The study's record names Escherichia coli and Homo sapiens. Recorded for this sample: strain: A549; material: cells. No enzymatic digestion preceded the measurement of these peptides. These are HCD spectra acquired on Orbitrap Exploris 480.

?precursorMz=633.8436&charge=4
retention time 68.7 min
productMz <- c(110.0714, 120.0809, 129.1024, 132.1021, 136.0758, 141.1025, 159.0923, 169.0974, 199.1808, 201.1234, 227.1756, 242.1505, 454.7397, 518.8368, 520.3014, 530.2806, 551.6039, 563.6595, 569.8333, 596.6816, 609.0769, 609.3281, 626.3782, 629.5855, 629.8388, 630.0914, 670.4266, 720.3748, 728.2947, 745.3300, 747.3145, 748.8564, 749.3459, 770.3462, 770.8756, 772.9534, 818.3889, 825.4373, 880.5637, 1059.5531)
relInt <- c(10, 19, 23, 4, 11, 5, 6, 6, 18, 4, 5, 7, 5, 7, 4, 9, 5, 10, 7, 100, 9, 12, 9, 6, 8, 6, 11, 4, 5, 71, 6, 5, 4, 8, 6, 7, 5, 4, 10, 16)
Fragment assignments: 670.4266 [y6+], 880.5637 [y8+], 518.8368 [y9++], 772.9534 [y13++], 596.6816 [y15+++], 745.3300 [b6+], 748.8564 [b12++], 551.6039 [b13+++], 818.3889 [b13-NH3++], 629.5855 [precursor-NH3++++], 120.0809 [immonium F], 629.8388 [precursor-NH3++++ isotope], 630.0914 [precursor-NH3++++ 2nd isotope]
Best candidate: RQECLDSRFVFDRPLPVSRLV
Est. probability: 0.90
PTMs: none
Intensity explained: 54%
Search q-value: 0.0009
Measured neutral mass: 2531.345 Da
Residues the ladder does not order: R1-D6, S7-R8, F9-D12, P14-L15, P16-V21